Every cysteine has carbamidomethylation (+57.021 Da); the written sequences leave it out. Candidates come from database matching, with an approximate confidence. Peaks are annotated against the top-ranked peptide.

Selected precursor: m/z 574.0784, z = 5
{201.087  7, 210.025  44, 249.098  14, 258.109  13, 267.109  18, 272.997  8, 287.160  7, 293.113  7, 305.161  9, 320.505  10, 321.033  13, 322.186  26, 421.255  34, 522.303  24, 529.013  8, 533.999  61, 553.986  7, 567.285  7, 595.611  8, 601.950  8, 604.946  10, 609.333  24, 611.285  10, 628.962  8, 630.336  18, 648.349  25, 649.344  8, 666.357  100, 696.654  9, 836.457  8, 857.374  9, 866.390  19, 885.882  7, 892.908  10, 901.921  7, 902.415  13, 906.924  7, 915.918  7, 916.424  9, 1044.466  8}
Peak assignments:
y(2) +FR: 322.186
y(3) +V: 421.255
y(4) +T: 522.303
y(5) +S: 609.333
y(6) +G: 666.357
y(8) +GI: 836.457
b(2) +EH: 267.109
b(14)++: 866.390
b(15)++ +V: 915.918
b(18)++ +AEG: 1044.466
b(18)+++: 696.654
y(2)-NH3: 305.161
y(6)-H2O: 648.349
b(2)-H2O: 249.098
b(14)-H2O++: 857.374
b(15)-H2O++: 906.924
internal-AE: 201.087
internal-AEG: 258.109
internal-EY: 293.113
b(15)++ M+1: 916.424
Leading candidate: EHNFTRPNEKGEYEVAEGIGSTVFR - 0.90
Modified residues: none
Bond coverage: 10 of 24
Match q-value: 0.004
From protein: BTB/POZ domain-containing protein 10 (Btbd10, Q80X66)
Taxon: Mus musculus
Measured neutral mass: 2865.356 Da

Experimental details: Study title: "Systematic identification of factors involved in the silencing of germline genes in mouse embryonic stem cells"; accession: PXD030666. Sample species: Mus musculus. Sample conditions: material: embryonic stem cells; genotype: Usp7 knockout; treatment: anti-USP7 immunoprecipitation; extract: USP7 immunoprecipitate. Peptides were produced with trypsin as the protease. Instrument = Q Exactive Plus.